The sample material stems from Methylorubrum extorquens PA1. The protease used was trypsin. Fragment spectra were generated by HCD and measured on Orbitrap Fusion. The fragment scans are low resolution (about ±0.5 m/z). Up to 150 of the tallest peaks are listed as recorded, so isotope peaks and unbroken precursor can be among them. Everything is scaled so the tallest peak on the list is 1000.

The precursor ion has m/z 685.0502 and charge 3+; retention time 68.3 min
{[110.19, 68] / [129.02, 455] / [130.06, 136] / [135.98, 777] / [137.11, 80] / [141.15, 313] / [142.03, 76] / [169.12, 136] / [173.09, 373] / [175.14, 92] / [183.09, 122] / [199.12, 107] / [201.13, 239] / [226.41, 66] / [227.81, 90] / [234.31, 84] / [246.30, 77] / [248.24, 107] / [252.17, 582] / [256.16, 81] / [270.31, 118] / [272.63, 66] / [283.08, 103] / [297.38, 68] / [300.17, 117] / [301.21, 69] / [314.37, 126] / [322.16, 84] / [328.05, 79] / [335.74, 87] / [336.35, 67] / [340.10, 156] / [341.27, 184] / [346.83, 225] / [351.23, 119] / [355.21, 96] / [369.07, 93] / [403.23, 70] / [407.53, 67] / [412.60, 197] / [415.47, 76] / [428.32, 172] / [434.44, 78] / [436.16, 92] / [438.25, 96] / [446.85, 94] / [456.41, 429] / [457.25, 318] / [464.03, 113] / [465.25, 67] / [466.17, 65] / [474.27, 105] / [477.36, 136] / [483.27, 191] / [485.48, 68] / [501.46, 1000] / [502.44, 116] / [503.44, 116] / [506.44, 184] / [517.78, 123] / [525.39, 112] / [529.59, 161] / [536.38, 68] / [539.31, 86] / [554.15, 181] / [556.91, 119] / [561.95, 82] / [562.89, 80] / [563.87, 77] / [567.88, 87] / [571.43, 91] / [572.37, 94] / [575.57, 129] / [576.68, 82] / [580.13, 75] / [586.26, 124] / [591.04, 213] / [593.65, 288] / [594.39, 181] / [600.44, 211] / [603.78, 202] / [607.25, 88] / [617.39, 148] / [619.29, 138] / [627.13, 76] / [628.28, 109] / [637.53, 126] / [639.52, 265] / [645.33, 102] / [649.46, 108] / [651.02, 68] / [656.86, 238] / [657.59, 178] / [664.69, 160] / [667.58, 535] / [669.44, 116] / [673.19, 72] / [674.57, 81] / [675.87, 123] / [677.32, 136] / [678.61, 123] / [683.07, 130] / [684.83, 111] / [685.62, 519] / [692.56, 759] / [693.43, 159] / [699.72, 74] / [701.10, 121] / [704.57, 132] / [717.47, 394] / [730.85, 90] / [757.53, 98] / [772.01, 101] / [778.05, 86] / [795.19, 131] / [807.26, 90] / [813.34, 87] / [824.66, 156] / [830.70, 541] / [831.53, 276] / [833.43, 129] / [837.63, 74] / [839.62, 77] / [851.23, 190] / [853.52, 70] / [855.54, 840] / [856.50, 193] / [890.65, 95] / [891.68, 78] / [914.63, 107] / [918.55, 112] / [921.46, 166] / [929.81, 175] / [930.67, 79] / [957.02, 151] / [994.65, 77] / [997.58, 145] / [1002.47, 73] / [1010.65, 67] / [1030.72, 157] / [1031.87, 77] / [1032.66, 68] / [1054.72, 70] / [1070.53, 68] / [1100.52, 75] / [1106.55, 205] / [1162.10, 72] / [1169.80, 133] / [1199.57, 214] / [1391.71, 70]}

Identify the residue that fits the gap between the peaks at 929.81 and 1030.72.
The residue matching the gap of 100.91 is threonine (T), residue mass 101.05.

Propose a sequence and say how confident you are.
HVIGSVVYPATVLTDPGTVK
Estimated probability: 99%

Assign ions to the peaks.
135.98 immonium Y, 246.30 y2, 297.38 b6++, 346.83 b7++, 407.53 b4, 501.46 y5, 502.44 y5 isotope, 674.57 b7-H2O, 692.56 b7, 693.43 b7 isotope, 717.47 y7, 830.70 y8, 831.53 y8 isotope, 837.63 b8-H2O, 855.54 b8, 856.50 b8 isotope, 929.81 y9, 930.67 y9 isotope, 1030.72 y10, 1031.87 y10 isotope

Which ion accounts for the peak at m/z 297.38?
It is b6++ at m/z 297.38: the first 6 residues (HVIGSV), charge 2+.

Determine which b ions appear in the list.
b4, b6, b7 and b8.

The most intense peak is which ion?
Peak m/z 501.46 -> y5: the last 5 residues (PGTVK), charge 1+.

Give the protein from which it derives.
2-dehydropantoate 2-reductase (panE, A0A1S1P5D4), residues 140 to 159.